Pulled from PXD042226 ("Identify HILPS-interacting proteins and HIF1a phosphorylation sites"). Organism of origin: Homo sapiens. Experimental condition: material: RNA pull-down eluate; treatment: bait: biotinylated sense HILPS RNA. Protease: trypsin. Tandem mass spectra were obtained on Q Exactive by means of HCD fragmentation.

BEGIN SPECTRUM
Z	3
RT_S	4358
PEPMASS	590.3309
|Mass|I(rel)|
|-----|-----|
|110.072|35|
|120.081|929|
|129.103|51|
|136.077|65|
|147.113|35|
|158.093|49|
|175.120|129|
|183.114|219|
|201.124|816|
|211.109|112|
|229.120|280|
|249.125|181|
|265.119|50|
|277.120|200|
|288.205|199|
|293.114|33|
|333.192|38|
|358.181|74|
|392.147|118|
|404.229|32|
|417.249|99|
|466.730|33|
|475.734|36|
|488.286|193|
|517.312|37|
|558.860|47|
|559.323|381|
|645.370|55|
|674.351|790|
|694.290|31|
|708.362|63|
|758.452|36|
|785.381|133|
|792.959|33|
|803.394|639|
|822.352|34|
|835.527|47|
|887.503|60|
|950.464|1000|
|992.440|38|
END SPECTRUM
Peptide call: NADGLIAHAAPKPPQLR
Confidence in the match: 0.60
Competing matches: none in contention
Measured neutral mass: 1767.971 Da
Assignments:
110.072 → imm. H
158.093 → a2
175.120 → y1
288.205 → y2
835.527 → y7